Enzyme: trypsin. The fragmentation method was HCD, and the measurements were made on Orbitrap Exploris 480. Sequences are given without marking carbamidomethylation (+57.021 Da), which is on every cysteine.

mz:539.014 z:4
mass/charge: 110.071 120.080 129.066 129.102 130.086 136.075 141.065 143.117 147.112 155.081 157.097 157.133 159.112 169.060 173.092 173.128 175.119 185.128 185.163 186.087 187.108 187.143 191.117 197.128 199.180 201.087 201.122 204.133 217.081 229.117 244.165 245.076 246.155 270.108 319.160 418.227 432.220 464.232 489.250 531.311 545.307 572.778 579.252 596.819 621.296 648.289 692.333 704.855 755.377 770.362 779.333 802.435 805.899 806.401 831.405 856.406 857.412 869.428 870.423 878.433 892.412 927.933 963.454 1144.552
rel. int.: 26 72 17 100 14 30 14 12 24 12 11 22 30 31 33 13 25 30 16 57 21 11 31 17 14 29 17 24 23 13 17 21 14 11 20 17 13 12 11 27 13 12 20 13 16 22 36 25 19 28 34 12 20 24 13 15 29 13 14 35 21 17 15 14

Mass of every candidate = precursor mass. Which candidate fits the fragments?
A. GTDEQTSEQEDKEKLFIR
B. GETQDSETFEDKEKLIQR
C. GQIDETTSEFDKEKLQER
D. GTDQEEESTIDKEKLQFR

Answer: C

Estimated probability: 99%
Identified fragments: y1 (175.119), y3 (432.220), y4 (545.307), y6 (802.435), y9++ (596.819), y11++ (704.855), y12++ (755.377), y13++ (805.899), y14++ (870.423), y15++ (927.933), b2 (186.087), b2-NH3 (169.060), Imm-F (120.080), y13++ M+1 (806.401)